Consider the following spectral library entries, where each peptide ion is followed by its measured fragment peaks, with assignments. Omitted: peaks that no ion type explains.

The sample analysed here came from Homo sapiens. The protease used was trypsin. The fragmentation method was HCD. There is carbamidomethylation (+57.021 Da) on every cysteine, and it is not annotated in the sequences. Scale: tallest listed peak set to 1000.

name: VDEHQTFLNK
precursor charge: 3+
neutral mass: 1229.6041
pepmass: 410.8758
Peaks
mass=110.072;height=81 <Imm-H> | mass=120.081;height=69 <Imm-F>
mass=129.103;height=184 <y1-H2O> | mass=147.114;height=105 <y1>
mass=187.109;height=25 <a2> | mass=215.104;height=72 <b2>
mass=261.157;height=68 <y2> | mass=374.241;height=83 <y3>
mass=444.241;height=173 <y7 2+> | mass=490.270;height=75 <internal-QTFL>
mass=499.761;height=133 <y8-H2O 2+> | mass=508.765;height=105 <y8 2+>
mass=557.275;height=84 <y9-H2O 2+> | mass=557.773;height=146 <y9-NH3 2+>
mass=566.277;height=1000 <y9 2+> | mass=622.361;height=34 <y5>
mass=750.416;height=91 <y6>
Reliability: 0.99